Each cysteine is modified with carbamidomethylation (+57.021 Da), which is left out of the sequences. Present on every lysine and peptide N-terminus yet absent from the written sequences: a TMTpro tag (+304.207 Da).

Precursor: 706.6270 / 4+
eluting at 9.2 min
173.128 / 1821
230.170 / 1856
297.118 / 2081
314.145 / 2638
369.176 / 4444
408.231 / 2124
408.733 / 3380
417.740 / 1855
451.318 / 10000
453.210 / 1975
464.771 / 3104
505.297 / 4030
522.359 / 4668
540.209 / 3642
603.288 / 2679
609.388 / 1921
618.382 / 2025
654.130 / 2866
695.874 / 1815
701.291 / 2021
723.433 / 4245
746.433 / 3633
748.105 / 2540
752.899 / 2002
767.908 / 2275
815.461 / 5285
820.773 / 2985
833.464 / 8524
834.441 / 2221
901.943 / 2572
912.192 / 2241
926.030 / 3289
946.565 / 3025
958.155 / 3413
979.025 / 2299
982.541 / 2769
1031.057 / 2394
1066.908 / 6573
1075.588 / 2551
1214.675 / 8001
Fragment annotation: 451.318 = y1 | 522.359 = y2 | 609.388 = y3 | 723.433 = y4 | 505.297 = b2 | 618.382 = b3 | 746.433 = b4 | 833.464 = b5 | 946.565 = b6 | 1075.588 = b7 | 815.461 = b5-H2O | 314.145 = QGQ internal
Match: AELQSIEEGVQGQQDALNSAK - 99%
Molecular formula: C107[13C]14H201N29[15N]4O43; Calculated monoisotopic mass: 2822.4907 Da; Backbone bonds with an ion: 10 of 20; Protein: Conserved oligomeric Golgi complex subunit 1 (COG1, Q8WTW3); Residues: 587-607; Order not shown by the fragments: A1-E2, E8-L17

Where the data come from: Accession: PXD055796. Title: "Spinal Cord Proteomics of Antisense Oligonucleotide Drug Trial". The origin of the sample is Homo sapiens. Recorded for this sample: run type: fraction series; material: spinal cord tissue; extract: high-pH reversed-phase peptide fraction; fraction: 56. enzyme=trypsin. Acquired on Orbitrap Astral with HCD.